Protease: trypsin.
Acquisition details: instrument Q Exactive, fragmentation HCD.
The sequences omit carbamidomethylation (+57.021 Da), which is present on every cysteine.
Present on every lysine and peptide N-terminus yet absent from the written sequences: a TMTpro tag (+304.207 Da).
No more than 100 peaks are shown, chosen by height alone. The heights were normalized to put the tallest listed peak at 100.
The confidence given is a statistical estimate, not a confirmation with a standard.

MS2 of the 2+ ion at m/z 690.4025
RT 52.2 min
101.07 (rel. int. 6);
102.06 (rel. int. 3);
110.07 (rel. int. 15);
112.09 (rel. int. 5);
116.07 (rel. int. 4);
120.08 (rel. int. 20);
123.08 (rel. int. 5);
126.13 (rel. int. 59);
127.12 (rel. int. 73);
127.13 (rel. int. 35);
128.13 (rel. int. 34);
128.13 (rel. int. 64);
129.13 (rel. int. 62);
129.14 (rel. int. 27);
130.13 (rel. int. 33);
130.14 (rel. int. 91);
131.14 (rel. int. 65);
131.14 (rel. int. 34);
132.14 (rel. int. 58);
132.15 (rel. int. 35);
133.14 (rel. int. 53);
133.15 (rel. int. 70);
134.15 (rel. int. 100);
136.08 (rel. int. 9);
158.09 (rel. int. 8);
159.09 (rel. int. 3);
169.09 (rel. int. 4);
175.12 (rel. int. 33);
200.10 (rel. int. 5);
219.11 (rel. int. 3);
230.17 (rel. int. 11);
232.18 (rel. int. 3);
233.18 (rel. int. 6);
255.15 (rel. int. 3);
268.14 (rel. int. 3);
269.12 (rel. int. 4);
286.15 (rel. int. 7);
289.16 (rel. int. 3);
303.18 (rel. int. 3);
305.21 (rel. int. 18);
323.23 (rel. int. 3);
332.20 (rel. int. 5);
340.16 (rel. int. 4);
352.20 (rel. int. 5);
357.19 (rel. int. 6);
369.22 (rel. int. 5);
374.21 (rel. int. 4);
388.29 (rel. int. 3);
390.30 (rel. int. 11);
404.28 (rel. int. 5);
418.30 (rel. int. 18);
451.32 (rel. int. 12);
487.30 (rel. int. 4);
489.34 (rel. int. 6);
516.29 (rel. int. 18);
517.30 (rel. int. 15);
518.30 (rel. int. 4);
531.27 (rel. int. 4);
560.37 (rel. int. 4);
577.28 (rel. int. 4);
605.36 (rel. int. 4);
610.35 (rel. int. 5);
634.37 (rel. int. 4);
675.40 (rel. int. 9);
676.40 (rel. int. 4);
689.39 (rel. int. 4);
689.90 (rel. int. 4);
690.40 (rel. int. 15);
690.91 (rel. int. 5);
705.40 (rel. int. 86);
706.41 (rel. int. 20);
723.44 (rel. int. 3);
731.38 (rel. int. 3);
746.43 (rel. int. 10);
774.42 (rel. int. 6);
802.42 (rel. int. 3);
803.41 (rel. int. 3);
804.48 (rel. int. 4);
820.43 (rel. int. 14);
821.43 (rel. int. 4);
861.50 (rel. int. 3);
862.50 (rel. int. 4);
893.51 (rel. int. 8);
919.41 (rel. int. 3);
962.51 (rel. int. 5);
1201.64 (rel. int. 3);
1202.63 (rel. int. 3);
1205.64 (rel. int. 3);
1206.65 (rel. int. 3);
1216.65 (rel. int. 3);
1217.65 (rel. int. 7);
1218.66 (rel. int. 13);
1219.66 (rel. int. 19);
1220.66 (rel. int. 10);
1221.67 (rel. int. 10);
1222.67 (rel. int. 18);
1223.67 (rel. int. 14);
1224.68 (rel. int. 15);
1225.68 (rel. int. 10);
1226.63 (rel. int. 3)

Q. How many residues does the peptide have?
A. The peptide is 10 residues long.

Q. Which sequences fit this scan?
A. LAAN[+0.9840]AFLAQR - 0.99

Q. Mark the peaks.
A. 175.12 = y1 | 303.18 = y2 | 374.21 = y3 | 487.30 = y4 | 634.37 = y5 | 705.40 = y6 | 820.43 = y7 | 962.51 = y9 | 418.30 = b1 | 489.34 = b2 | 560.37 = b3 | 675.40 = b4 | 746.43 = b5 | 893.51 = b6 | 158.09 = y1-NH3 | 286.15 = y2-NH3 | 357.19 = y3-NH3 | 803.41 = y7-NH3 | 390.30 = a1 | 690.40 = precursor²⁺ | 200.10 = internal AQ | 219.11 = internal AF | 332.20 = internal AFL | 101.07 = imm Q | 112.09 = imm R-NH3 | 120.08 = imm F | 305.21 = cleaved tag | 126.13 = reporter | 127.12 = reporter | 127.13 = reporter | 128.13 = reporter | 128.13 = reporter | 129.13 = reporter | 129.14 = reporter | 130.13 = reporter | 130.14 = reporter | 131.14 = reporter | 131.14 = reporter | 132.14 = reporter | 132.15 = reporter | 133.14 = reporter | 133.15 = reporter | 134.15 = reporter | 676.40 = b4 iso1 | 690.91 = precursor²⁺ iso1 | 706.41 = y6 iso1 | 821.43 = y7 iso1